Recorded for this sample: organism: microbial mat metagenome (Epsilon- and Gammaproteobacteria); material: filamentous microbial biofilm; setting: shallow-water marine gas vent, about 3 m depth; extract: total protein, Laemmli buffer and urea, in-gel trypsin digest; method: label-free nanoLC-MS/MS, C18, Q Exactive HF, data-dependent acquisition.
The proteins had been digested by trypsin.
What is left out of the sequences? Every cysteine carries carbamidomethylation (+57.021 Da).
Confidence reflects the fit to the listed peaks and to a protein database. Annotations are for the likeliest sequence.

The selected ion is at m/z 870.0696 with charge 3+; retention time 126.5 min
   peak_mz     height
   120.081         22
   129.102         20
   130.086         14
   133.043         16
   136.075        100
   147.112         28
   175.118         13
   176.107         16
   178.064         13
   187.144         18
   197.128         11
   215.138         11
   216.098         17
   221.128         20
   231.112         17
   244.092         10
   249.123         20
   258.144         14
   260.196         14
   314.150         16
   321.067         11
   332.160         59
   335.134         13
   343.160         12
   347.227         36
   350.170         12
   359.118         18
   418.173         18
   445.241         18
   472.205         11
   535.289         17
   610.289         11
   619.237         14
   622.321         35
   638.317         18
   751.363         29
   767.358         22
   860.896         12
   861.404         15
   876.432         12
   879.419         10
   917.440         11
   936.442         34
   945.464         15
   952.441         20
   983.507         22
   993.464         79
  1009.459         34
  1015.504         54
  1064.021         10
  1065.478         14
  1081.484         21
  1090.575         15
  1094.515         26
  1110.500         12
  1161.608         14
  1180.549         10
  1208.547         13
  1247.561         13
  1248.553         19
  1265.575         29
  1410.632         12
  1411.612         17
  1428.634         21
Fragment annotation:
147.112: y1
260.196: y2
347.227: y3
535.289: y5
622.321: y6
751.363: y7
879.419: y8
936.442: y9
993.464: y10
1094.515: y11
1208.547: y12
1265.575: y13
1428.634: y14
249.123: b2
350.170: b3
610.289: b5
952.441: b8
1081.484: b9
1180.549: b10
129.102: y1-H2O
130.086: y1-NH3
861.404: y8-H2O
1247.561: y13-H2O
1248.553: y13-NH3
1410.632: y14-H2O
1411.612: y14-NH3
231.112: b2-H2O
332.160: b3-H2O
445.241: b4-H2O
221.128: a2
187.144: internal-TI-CO
197.128: internal-TI-H2O
215.138: internal-TI
216.098: internal-NT
244.092: internal-NE
335.134: internal-YGN
343.160: internal-LDN
359.118: internal-DNE
472.205: internal-LDNE
120.081: F immonium
136.075: Y immonium
Possible peptides: {"FTTIM(ox)LDNEVYGNTGGQESGMSIK": 0.99}
Mods: oxidation on M5 | Explained intensity: 70% | Precursor neutral mass: 2607.187 Da